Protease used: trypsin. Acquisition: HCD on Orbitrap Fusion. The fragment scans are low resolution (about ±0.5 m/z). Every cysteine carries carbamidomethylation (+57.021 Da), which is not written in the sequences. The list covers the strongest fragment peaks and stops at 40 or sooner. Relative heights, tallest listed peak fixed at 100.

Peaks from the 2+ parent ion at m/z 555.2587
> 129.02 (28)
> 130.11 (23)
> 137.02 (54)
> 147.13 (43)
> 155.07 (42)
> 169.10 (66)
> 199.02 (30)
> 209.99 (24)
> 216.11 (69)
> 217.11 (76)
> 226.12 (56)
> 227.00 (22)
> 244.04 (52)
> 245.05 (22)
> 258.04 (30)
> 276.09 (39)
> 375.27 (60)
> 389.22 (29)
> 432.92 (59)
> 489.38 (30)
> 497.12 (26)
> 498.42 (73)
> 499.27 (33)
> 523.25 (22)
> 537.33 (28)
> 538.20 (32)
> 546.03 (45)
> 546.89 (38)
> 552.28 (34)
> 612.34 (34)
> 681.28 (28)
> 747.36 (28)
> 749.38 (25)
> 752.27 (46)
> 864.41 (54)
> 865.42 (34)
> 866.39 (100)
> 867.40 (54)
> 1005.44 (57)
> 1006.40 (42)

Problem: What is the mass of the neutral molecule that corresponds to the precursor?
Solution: The expression (m/z − 1.00728) × 2 evaluates to 1108.503 Da.

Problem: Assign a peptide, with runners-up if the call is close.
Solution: NENAEYIEK
Confidence in the match: 99%
Next best: none in contention

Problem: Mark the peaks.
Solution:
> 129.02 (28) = y1-H2O
> 130.11 (23) = n/a
> 137.02 (54) = n/a
> 147.13 (43) = y1
> 155.07 (42) = n/a
> 169.10 (66) = n/a
> 199.02 (30) = n/a
> 209.99 (24) = n/a
> 216.11 (69) = a2
> 217.11 (76) = n/a
> 226.12 (56) = b2-H2O
> 227.00 (22) = n/a
> 244.04 (52) = b2
> 245.05 (22) = n/a
> 258.04 (30) = y2-H2O
> 276.09 (39) = y2
> 375.27 (60) = n/a
> 389.22 (29) = y3
> 432.92 (59) = n/a
> 489.38 (30) = n/a
> 497.12 (26) = n/a
> 498.42 (73) = y8^2
> 499.27 (33) = n/a
> 523.25 (22) = n/a
> 537.33 (28) = n/a
> 538.20 (32) = n/a
> 546.03 (45) = prec-H2O^2
> 546.89 (38) = n/a
> 552.28 (34) = y4
> 612.34 (34) = n/a
> 681.28 (28) = y5
> 747.36 (28) = n/a
> 749.38 (25) = n/a
> 752.27 (46) = y6
> 864.41 (54) = n/a
> 865.42 (34) = n/a
> 866.39 (100) = y7
> 867.40 (54) = y7 isotope
> 1005.44 (57) = n/a
> 1006.40 (42) = n/a